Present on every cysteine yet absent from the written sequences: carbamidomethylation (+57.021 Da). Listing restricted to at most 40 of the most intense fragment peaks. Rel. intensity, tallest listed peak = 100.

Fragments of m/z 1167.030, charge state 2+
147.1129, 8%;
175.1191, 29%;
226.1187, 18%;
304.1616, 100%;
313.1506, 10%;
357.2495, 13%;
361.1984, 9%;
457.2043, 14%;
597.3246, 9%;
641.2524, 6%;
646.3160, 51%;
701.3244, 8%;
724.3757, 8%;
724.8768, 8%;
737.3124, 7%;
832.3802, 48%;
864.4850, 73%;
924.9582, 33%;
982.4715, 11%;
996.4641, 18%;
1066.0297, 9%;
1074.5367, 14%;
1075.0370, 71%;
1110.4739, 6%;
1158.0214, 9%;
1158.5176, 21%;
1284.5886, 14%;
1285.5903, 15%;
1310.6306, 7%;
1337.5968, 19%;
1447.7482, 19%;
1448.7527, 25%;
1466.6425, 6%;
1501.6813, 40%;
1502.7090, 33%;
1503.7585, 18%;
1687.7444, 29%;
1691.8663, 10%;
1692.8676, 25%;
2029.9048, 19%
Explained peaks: 175.1191 = y1 +R, 304.1616 = y2 +E, 646.3160 = y5 +LND, 832.3802 = y7 +AD, 1110.4739 = y9 +YD, 1337.5968 = y12 +GGI, 1466.6425 = y13 +E, 924.9582 = y16²⁺ +RII, 982.4715 = y17²⁺ +D, 641.2524 = b5, 996.4641 = b8 +IIE, 1501.6813 = b13, 1687.7444 = b15 +AD, 2029.9048 = b18 +LND, 737.3124 = b6-NH3, 1158.0214 = precursor-H2O²⁺, 1158.5176 = precursor-NH3²⁺
Top hit: [Gln->pyro-Glu]-QEEDRIIEGGIYDADLNDER
Confidence in the match: 0.99
Alternative assignments: none found
Modifications: cyclisation to pyroglutamate on the N-terminus | Calculated monoisotopic mass: 2332.0455 Da | From protein: Cystatin-SA (CST2, P09228) | Organism: Homo sapiens

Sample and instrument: The sample analysed here came from Homo sapiens. Recorded for this sample: material: saliva; clinical group: healthy; fraction: 6. Fragmentation = HCD.